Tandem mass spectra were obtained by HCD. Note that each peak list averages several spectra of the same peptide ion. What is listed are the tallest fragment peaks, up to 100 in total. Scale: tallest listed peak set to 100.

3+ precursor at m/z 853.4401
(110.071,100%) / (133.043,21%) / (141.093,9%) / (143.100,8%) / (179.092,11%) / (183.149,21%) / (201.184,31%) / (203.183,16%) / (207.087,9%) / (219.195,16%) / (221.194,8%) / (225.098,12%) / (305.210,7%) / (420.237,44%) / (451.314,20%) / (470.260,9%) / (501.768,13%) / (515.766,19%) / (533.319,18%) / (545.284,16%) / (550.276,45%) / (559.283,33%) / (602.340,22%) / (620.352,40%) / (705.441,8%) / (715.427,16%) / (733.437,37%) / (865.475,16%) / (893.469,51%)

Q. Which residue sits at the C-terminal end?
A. K, lysine.

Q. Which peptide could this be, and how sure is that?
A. [iTRAQ8plex]-DLSLC[Carbamidomethyl]HSMIPLGSC[Carbamidomethyl]TMK[iTRAQ8plex], 99%

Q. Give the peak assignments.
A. 110.071 is Imm-H, 133.043 is Imm-C(cam), 207.087 is int HS-H2O, 225.098 is int HS, 305.210 is whole tag, 420.237 is b(1), 451.314 is y(1), 515.766 is b(6)^2, 533.319 is b(2), 550.276 is b(7)-H2O^2, 559.283 is b(7)^2, 602.340 is b(3)-H2O, 620.352 is b(3), 705.441 is a(4), 715.427 is b(4)-H2O, 733.437 is b(4), 865.475 is a(5), 893.469 is b(5)